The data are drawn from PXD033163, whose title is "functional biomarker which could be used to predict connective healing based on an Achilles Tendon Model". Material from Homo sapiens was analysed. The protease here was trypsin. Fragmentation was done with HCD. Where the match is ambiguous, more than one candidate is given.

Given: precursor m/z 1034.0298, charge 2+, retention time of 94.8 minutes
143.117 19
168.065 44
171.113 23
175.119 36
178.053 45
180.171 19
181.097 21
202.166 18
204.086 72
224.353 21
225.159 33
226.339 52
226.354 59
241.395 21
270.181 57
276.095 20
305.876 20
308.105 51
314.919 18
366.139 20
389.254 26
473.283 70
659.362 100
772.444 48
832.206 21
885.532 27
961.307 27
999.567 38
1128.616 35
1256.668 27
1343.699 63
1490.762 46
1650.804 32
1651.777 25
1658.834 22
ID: LGVFC[+57.0215]FSQENIIWANLR
Assignment confidence: confident, 99%
Alternatives: none in contention
PTMs: carbamidomethylation on C5 | Molecular formula: C95H143N25O25S | Calculated monoisotopic mass: 2066.0408 Da | Mass error: +2.1 ppm | Share of listed intensity explained: 53% | Cleavages seen: 13 of 16 | Taxon: Homo sapiens | Observed mass: 2066.045 Da | Order taken from the database: L1-G2, A14-L16
Fragment matches: {"175.119": "y1", "473.283": "y4", "659.362": "y5", "772.444": "y6", "885.532": "y7", "999.567": "y8", "1128.616": "y9", "1256.668": "y10", "1343.699": "y11", "1490.762": "y12", "1650.804": "y13", "171.113": "b2", "270.181": "b3", "143.117": "a2", "308.105": "internal FC[+57.0215]"}